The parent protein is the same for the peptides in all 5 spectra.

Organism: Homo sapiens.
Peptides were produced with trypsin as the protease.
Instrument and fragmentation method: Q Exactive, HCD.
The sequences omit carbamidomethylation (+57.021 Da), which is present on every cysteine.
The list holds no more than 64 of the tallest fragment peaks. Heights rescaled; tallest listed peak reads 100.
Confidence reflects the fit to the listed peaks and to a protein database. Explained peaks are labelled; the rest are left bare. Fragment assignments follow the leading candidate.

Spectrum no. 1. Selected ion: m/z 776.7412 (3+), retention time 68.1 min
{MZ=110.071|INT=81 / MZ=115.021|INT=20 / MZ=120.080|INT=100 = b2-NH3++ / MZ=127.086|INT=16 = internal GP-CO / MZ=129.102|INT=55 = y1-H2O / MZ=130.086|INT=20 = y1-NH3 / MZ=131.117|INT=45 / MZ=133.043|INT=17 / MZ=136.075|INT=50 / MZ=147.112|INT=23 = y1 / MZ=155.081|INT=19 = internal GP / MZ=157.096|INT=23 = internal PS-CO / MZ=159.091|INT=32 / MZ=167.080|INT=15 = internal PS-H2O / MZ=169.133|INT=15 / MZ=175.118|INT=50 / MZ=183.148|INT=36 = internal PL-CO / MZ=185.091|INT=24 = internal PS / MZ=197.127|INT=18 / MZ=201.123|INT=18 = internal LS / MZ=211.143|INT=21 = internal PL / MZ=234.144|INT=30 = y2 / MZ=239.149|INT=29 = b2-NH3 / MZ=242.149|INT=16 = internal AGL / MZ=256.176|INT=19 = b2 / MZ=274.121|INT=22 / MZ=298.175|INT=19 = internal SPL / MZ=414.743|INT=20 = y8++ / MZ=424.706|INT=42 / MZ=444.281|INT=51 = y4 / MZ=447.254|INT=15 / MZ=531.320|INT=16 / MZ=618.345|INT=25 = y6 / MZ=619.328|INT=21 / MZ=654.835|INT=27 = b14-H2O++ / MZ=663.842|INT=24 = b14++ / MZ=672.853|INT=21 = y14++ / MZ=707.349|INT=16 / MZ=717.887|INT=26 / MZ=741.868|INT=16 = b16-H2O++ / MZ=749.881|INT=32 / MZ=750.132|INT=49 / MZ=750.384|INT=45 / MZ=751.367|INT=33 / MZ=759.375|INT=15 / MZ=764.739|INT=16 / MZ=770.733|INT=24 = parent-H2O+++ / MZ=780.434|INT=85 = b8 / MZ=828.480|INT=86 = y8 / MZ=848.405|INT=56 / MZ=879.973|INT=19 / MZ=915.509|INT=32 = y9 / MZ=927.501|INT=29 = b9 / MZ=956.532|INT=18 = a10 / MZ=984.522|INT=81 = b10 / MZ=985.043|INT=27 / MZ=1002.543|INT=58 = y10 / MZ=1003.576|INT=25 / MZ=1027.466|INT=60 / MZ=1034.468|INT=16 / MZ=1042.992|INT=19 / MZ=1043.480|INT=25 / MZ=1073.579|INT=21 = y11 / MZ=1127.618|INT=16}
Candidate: VRPAGLADFGPSSASSPLSSPLSK
How sure: 99%

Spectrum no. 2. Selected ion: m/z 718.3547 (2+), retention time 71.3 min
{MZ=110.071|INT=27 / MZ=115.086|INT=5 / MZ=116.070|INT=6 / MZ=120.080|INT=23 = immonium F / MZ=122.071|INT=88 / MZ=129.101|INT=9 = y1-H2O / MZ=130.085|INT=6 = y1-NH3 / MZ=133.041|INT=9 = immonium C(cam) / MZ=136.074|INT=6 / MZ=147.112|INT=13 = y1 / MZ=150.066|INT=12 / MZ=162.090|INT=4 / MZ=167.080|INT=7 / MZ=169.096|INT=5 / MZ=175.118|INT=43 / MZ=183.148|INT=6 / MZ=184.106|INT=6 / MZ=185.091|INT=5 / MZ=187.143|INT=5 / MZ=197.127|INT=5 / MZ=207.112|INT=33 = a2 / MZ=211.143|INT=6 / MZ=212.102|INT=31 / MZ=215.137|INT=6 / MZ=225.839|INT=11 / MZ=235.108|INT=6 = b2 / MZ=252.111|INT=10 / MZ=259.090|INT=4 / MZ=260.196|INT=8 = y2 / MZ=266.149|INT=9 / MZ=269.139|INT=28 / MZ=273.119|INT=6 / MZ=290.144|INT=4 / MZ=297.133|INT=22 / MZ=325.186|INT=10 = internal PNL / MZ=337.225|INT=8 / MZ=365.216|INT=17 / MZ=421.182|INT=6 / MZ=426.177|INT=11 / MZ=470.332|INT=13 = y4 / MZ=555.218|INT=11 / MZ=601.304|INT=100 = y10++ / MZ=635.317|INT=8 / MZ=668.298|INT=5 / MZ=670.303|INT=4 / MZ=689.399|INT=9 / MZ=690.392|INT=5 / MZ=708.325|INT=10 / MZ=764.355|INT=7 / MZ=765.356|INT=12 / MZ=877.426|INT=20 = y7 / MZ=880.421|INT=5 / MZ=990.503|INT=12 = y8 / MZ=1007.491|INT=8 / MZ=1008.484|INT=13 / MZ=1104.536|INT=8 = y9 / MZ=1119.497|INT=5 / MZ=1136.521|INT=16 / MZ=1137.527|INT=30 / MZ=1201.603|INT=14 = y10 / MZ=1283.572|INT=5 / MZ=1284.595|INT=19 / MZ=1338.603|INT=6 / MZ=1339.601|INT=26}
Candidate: SFPNLCSCPLLK
How sure: 99%

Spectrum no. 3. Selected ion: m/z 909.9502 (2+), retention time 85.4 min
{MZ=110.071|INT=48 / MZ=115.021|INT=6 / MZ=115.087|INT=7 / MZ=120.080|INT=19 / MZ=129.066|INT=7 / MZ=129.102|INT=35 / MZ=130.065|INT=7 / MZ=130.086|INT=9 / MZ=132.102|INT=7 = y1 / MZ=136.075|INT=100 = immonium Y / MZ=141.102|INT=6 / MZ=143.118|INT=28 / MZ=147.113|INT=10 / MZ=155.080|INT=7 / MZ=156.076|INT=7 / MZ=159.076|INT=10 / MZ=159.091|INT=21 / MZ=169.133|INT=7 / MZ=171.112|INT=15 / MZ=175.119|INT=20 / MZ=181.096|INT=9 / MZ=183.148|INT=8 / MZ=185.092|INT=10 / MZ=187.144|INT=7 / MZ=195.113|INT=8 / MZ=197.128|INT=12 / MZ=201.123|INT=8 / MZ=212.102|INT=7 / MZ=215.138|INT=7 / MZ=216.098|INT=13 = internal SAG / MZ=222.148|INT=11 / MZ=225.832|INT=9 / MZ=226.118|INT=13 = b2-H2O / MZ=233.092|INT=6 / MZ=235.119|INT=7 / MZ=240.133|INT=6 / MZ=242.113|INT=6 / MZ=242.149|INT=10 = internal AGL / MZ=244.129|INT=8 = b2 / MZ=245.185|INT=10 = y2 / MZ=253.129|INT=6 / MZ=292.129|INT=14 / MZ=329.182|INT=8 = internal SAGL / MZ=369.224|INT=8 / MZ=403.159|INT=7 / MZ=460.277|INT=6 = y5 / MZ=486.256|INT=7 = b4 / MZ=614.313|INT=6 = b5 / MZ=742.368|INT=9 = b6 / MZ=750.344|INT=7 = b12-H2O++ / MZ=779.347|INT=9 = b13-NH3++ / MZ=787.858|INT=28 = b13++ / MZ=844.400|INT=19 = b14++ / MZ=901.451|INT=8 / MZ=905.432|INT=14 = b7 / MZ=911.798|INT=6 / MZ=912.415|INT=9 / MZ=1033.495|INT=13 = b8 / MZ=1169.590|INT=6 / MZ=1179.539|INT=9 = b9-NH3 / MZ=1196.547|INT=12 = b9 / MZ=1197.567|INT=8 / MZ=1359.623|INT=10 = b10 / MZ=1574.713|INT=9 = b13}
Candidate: DKELQQYQYYSAGLL
How sure: 90%

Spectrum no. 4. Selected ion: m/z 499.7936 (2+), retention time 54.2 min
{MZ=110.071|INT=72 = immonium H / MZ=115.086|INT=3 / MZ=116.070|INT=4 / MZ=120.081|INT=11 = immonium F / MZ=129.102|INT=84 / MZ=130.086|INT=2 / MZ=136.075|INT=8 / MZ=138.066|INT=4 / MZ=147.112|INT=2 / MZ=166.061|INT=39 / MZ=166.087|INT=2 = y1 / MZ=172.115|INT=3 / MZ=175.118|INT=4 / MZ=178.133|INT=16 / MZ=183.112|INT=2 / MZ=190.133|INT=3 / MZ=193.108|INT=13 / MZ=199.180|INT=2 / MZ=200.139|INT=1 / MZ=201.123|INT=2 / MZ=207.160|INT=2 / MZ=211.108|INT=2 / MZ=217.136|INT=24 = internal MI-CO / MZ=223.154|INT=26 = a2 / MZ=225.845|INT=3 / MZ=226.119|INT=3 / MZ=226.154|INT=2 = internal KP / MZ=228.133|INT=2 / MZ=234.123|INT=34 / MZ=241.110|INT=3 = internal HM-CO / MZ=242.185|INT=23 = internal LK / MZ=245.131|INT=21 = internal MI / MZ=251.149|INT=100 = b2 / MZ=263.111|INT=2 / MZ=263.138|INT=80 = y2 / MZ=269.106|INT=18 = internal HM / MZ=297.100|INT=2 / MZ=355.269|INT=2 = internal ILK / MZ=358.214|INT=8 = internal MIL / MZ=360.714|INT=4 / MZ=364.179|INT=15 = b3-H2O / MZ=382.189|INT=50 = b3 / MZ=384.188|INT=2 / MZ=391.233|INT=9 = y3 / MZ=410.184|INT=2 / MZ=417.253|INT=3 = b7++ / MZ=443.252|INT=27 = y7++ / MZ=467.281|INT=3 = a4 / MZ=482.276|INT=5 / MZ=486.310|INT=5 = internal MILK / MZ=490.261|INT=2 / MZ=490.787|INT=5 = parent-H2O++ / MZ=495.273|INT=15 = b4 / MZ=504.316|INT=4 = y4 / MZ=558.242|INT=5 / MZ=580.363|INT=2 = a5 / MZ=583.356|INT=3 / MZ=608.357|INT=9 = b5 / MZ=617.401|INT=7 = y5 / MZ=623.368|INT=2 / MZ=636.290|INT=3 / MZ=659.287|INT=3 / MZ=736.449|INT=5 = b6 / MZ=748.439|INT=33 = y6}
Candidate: LHMILKPF
How sure: 99%

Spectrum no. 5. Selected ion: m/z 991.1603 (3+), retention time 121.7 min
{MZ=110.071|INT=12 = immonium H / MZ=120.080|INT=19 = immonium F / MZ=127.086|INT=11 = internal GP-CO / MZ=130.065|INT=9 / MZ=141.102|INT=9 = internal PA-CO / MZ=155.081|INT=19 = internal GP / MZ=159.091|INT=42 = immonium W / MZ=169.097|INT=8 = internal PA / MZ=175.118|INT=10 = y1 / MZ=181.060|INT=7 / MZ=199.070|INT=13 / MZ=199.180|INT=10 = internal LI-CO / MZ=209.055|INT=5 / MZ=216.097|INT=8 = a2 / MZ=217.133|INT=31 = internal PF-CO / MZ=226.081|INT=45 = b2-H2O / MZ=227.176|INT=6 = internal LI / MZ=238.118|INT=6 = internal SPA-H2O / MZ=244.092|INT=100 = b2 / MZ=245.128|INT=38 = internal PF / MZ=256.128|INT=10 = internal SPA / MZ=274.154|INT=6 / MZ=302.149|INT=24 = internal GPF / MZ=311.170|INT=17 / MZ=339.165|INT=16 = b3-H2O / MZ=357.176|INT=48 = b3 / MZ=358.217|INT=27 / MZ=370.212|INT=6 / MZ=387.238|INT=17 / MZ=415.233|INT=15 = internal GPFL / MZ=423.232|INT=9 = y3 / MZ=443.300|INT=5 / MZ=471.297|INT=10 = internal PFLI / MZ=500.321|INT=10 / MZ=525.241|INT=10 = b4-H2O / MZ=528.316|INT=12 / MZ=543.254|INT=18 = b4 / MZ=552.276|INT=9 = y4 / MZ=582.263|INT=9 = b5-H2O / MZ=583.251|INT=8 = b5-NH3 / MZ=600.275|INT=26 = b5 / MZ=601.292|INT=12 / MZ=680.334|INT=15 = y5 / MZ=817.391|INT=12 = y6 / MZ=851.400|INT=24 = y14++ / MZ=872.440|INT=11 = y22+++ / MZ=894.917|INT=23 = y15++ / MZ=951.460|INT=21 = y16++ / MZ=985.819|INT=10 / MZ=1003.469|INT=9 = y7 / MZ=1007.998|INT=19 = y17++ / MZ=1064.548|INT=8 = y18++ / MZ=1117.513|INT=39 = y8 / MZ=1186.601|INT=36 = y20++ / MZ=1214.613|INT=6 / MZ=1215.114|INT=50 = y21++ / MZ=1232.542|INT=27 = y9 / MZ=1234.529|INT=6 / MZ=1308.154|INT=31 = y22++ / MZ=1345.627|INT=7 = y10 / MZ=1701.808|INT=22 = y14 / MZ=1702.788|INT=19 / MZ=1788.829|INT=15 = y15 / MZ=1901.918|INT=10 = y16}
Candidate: ENIWGPFLIISPASTLN(deam)NWHQEFTR
How sure: 98%

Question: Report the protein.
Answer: Chromatin-remodeling ATPase INO80 (INO80, Q9ULG1).